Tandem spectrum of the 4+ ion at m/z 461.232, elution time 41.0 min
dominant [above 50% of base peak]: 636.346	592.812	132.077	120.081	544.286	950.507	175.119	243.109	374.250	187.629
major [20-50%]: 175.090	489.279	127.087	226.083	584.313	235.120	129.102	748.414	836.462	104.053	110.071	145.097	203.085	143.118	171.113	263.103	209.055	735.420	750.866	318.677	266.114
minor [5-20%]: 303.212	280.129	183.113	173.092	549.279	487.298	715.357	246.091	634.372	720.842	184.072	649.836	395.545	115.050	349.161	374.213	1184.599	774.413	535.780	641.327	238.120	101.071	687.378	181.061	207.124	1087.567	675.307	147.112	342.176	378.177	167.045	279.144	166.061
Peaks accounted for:
636.346: y5
592.812: y10++
120.081: Imm-F
544.286: y9++
950.507: y8
175.119: y1
243.109: b2
374.250: y3
187.629: y3++
175.090: internal AM-CO
489.279: y4
226.083: b2-NH3
235.120: internal PH
836.462: y7
104.053: Imm-M
110.071: Imm-H
203.085: internal AM
143.118: internal VA-CO
171.113: internal VA
263.103: internal FD
735.420: y6
750.866: y13++
318.677: y5++
303.212: y2
549.279: internal PHNTV
715.357: y12++
246.091: internal MN
649.836: y11++
395.545: y10+++
349.161: internal NPH
641.327: y11-NH3++
101.071: Imm-Q
207.124: internal PH-CO
1087.567: y9
342.176: b3
Peptide call: NQVAMNPHNTVFDAKR (secure, 99%)
Formula: C78H124N26O24S
Share of listed intensity explained: 67%
Precursor neutral mass: 1840.899 Da
Order taken from the database: N1-Q2

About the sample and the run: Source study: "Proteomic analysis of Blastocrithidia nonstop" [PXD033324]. Proteomic analysis of the trypanosomatid Blastocrithidia nonstop (strain p57), which uses an unusual genetic code, was carried out to confirm that in-frame stop codons are translated. there are no comparison groups. The sample: organism: Blastocrithidia nonstop; strain: p57; material: cells; extract: tryptic peptides (FASP). The protease here was trypsin. Measured on LTQ Orbitrap Elite (HCD).